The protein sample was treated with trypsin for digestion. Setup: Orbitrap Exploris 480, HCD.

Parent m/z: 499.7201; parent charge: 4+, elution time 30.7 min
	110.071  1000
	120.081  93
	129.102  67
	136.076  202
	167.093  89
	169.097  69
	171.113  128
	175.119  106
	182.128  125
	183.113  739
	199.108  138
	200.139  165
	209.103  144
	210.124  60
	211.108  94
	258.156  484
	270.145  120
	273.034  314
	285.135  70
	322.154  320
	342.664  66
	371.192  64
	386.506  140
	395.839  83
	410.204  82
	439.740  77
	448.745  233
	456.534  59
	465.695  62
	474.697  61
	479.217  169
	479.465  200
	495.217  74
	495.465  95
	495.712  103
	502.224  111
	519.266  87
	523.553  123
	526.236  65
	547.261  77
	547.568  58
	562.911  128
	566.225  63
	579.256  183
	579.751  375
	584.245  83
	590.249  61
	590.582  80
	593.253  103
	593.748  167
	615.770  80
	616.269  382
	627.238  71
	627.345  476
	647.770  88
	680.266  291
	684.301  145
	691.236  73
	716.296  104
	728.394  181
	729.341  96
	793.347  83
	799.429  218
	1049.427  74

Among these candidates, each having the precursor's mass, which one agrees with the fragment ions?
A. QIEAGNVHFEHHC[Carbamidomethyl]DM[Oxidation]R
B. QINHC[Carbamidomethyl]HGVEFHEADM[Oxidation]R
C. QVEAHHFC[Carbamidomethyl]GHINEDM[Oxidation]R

QVEAHHFC[Carbamidomethyl]GHINEDM[Oxidation]R, choice C.

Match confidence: 0.99
Explained peaks: 110.07 Imm-H; 120.08 Imm-F; 175.12 y1; 200.14 a2; 210.12 b2-H2O; 211.11 b2-NH3; 258.16 y2-CH4SO; 322.15 y2; 342.66 b6-H2O++; 410.20 b4-H2O; 495.22 prec-H2O++++; 495.47 prec-NH3++++; 495.71 prec-NH3++++ isotope; 502.22 y4-CH4SO; 523.55 y12+++; 547.26 b5-H2O; 566.23 y4; 590.25 y14+++; 590.58 y14+++ isotope; 593.25 b10-H2O++; 593.75 b10-NH3++; 615.77 y10-CH4SO++; 616.27 y5-CH4SO; 647.77 y10++; 680.27 y5; 684.30 y11-CH4SO++; 716.30 y11++; 793.35 y6; 1049.43 b9-NH3